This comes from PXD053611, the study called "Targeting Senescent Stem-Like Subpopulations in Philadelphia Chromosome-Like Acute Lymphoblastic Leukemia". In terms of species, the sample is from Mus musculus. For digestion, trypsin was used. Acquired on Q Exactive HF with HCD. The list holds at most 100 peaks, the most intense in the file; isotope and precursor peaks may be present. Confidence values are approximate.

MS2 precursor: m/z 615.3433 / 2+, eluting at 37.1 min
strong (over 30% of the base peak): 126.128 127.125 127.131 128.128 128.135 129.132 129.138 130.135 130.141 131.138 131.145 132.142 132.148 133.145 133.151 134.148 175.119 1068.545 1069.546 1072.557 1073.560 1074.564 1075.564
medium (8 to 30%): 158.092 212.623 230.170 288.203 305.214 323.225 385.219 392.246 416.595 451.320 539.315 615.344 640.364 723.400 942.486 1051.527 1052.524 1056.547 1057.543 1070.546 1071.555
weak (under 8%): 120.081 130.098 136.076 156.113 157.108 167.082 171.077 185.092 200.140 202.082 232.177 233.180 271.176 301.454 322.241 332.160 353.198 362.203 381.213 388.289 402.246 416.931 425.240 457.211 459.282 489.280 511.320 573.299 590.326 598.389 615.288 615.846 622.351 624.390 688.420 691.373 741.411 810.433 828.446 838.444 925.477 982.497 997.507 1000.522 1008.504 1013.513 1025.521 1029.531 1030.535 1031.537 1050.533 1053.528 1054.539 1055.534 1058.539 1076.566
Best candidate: [TMTpro]-SFTTSNIR
Confidence in the match: very strong
PTMs: a TMTpro tag on the N-terminus | Elemental formula: C47[13C]7H89N13[15N]2O17 | Error: -1.3 ppm | Share of listed intensity explained: 74% | Bonds covered: 7 of 7 | Measured neutral mass: 1228.672 Da | Order not fixed by the main ion series: none
Fragment annotation:
120.08: Imm-F
126.13: tag reporter
127.13: tag reporter
127.13: tag reporter
128.13: tag reporter
128.14: tag reporter
129.13: tag reporter
129.14: tag reporter
130.14: tag reporter
130.14: tag reporter
131.14: tag reporter
131.15: tag reporter
132.14: tag reporter
132.15: tag reporter
133.15: tag reporter
133.15: tag reporter
134.15: tag reporter
157.11: y1-H2O
158.09: y1-NH3
175.12: y1
271.18: y2-NH3
288.20: y2
305.21: cleaved tag
385.22: y3-NH3
392.25: b1
402.25: y3
489.28: y4
511.32: a2
539.32: b2
573.30: y5-NH3
590.33: y5
615.34: parent++
615.85: parent++ M+1
622.35: b3-H2O
640.36: b3
691.37: y6
723.40: b4-H2O
741.41: b4
810.43: b5-H2O
828.45: b5
838.44: y7
942.49: b6